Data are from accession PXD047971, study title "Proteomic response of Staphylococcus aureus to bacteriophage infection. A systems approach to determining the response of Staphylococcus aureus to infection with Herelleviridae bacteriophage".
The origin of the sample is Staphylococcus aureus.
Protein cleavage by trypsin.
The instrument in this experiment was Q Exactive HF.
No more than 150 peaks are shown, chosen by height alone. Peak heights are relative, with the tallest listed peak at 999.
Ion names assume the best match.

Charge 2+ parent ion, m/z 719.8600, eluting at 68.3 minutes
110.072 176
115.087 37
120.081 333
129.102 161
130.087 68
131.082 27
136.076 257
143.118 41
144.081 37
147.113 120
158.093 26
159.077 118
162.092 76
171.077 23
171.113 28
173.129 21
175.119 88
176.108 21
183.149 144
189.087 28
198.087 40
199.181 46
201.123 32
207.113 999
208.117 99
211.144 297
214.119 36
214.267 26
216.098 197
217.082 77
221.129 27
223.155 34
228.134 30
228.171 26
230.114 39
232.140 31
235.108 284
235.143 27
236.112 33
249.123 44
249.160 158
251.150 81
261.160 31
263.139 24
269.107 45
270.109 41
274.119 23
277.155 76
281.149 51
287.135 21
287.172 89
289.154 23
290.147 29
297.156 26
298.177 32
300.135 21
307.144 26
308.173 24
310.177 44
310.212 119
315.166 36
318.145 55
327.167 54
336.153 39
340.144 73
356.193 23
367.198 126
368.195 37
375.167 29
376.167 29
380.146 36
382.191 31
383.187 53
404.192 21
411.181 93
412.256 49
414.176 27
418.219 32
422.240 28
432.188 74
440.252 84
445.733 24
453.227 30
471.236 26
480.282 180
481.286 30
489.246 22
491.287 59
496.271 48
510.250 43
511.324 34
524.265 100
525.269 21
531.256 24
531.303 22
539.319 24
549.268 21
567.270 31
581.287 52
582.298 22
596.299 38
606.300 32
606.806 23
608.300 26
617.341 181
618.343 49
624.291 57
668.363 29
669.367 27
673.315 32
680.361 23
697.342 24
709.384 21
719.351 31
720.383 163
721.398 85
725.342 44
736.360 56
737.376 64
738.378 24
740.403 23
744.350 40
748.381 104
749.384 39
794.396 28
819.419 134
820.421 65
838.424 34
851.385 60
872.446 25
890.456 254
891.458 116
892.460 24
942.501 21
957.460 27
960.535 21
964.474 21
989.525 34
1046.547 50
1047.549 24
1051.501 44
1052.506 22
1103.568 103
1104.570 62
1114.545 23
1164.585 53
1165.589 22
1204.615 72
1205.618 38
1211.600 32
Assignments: H immonium 110.07, F immonium 120.08, y1-H2O 129.10, y1-NH3 130.09, internal TG-CO 131.08, Y immonium 136.08, internal VA-CO 143.12, y1 147.11, internal TG 159.08, internal VA 171.11, internal TGG-H2O 198.09, a2 207.11, a2 M+1 208.12, internal GGV 214.12, internal TGG 216.10, internal FT-CO 221.13, internal HL-CO 223.16, internal GVA 228.13, b2 235.11, b2 M+1 236.11, internal FT 249.12, internal HL 251.15, internal MH 269.11, internal HLG 308.17, y2 310.18, internal TGGV 315.17, b3-H2O 318.15, b3 336.15, internal AMH 340.14, y3 367.20, b4-H2O 375.17, internal MHL 382.19, internal AAMH 411.18, b5-H2O 432.19, y8^2+ 445.73, internal AMHL 453.23, internal HLGY 471.24, y4 480.28, y4 M+1 481.29, b6-H2O 531.26, b6 549.27, y5 617.34, y5 M+1 618.34, y6 748.38, y6 M+1 749.38, y7 819.42, y7 M+1 820.42, y8 890.46, y8 M+1 891.46, y8 M+2 892.46, y9 989.53, y10 1046.55, y10 M+1 1047.55, y11 1103.57, y11 M+1 1104.57, y12 1204.62, y12 M+1 1205.62
Best hit: SFTGGVAAMHLGYK (99%)
Modified residues: none
Calculated monoisotopic mass: 1437.7075 Da
Precursor error: -1.4 ppm
Explained intensity: 57%
Species: Staphylococcus aureus
Observed mass: 1437.705 Da